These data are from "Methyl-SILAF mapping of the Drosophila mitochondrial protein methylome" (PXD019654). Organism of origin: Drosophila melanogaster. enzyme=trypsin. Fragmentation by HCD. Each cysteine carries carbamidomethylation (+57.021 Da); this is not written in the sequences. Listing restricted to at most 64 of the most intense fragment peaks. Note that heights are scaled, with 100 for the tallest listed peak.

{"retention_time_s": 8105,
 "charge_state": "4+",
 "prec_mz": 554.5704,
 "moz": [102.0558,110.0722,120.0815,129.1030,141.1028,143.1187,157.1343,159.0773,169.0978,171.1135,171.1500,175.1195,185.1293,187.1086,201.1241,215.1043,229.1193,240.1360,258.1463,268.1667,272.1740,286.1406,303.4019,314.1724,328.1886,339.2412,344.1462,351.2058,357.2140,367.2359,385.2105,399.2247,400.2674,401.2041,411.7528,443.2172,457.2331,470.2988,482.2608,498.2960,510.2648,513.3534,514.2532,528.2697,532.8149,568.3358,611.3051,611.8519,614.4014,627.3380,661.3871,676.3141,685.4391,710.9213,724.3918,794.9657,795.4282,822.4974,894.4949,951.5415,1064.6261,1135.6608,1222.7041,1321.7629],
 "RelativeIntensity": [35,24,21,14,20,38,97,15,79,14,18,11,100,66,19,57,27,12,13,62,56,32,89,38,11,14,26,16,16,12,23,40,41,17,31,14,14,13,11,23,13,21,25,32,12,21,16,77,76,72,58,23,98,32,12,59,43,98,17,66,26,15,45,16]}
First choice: IAVDVEPAVVSALEHATLKPR
Certainty: 0.99
Theoretical neutral mass: 2214.2372 Da | Precursor error: +6.9 ppm | Matched intensity: 87% | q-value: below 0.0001 | Residues whose order the peaks leave open: I1-A2, V3-D4
Fragment assignments:
175.1195 y1
272.1740 y2
400.2674 y3
513.3534 y4
614.4014 y5
685.4391 y6
822.4974 y7
411.7528 y7++
951.5415 y8
1064.6261 y9
532.8149 y9++
1135.6608 y10
568.3358 y10++
1222.7041 y11
611.8519 y11++
1321.7629 y12
661.3871 y12++
710.9213 y13++
794.9657 y15++
185.1293 b2
399.2247 b4
498.2960 b5
627.3380 b6
724.3918 b7
795.4282 b8
894.4949 b9
157.1343 a2
470.2988 a5
141.1028 int. PA-CO
143.1187 int. AV-CO
159.0773 int. SA
169.0978 int. PA
171.1135 int. AV
187.1086 int. VS
201.1241 int. VE-CO
215.1043 int. VD
229.1193 int. VE
240.1360 int. VSA-H2O
258.1463 int. VSA
268.1667 int. PAV
286.1406 int. AVD
314.1724 int. VDV
339.2412 int. LKP
344.1462 int. DVE
357.2140 int. AVVS
367.2359 int. PAVV
385.2105 int. AVDV
401.2041 int. SALE
443.2172 int. VDVE
102.0558 E immonium
110.0722 H immonium